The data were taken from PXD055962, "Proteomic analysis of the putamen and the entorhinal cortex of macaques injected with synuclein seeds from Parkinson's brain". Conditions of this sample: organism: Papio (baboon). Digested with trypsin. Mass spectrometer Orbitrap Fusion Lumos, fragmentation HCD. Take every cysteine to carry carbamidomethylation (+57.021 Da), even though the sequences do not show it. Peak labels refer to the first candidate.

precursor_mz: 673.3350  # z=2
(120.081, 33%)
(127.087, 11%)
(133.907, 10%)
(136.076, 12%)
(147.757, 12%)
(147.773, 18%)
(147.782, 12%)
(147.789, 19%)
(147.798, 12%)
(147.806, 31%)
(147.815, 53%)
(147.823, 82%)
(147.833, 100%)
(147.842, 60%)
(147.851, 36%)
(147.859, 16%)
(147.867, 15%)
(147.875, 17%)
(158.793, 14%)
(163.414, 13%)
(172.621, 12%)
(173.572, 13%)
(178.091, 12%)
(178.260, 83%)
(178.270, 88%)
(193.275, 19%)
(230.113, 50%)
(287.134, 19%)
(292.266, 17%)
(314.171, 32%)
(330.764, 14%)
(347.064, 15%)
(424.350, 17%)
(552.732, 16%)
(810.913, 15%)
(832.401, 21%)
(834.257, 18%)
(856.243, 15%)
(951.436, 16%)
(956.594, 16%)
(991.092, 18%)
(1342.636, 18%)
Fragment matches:
y2	230.113
y3	287.134
b3	314.171
b7	832.401
imm. F	120.081
Proposed peptide: LAELEEFINGPN
Confidence in the match: 65%
Neutral mass: 1344.655 Da